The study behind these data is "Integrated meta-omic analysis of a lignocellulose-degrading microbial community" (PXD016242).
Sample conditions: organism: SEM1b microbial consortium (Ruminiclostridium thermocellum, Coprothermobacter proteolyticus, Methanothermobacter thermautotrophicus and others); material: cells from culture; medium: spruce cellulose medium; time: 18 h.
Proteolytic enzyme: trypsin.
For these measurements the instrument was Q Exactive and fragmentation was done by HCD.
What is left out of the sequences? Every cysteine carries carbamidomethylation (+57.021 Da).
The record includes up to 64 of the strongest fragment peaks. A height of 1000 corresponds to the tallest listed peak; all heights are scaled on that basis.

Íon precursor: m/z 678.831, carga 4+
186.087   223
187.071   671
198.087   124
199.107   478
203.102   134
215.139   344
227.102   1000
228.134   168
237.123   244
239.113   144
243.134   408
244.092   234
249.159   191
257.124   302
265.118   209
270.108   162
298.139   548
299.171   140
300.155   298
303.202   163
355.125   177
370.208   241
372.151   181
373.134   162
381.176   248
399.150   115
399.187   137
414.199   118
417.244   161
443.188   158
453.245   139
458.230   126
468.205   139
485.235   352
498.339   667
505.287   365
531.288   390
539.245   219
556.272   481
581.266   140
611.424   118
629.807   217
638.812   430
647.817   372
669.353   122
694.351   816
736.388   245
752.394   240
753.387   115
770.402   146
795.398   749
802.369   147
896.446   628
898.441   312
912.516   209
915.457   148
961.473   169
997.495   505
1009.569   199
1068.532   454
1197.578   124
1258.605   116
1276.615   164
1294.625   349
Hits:
1. DAINAAITYLEGGEPEATTTYNNGVK - 0.99
Molecular formula: C117H182N30O44
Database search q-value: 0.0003
From protein: Periplasmic sugar-binding protein (rbsB, B5Y8T2)
Protein positions: 308-333
Observed mass: 2711.295 Da
Annotation: 303.20: y3 +GVK; 417.24: y4 +N; 531.29: y5 +N; 694.35: y6 +Y; 795.40: y7 +T; 896.45: y8 +T; 997.50: y9 +T; 1068.53: y10 +A; 1197.58: y11 +E; 1294.63: y12 +P; 647.82: y12²⁺; 187.07: b2 +DA; 300.16: b3 +I; 414.20: b4 +N; 485.24: b5 +A; 556.27: b6 +A; 669.35: b7 +I; 770.40: b8 +T; 1276.62: y12-H2O; 638.81: y12-H2O²⁺; 468.21: b5-NH3; 539.25: b6-NH3; 752.39: b8-H2O; 915.46: b9-H2O; 186.09: internal NA; 199.11: internal EP-CO; 203.10: internal TT; 215.14: internal IT; 227.10: internal EP; 228.13: internal IN; 237.12: internal TY-CO; 243.13: internal LE; 244.09: internal EGG; 257.12: internal NAA; 265.12: internal TY; 298.14: internal PEA; 299.17: internal AIN; 370.21: internal AINA; 373.13: internal EGGE; 399.19: internal PEAT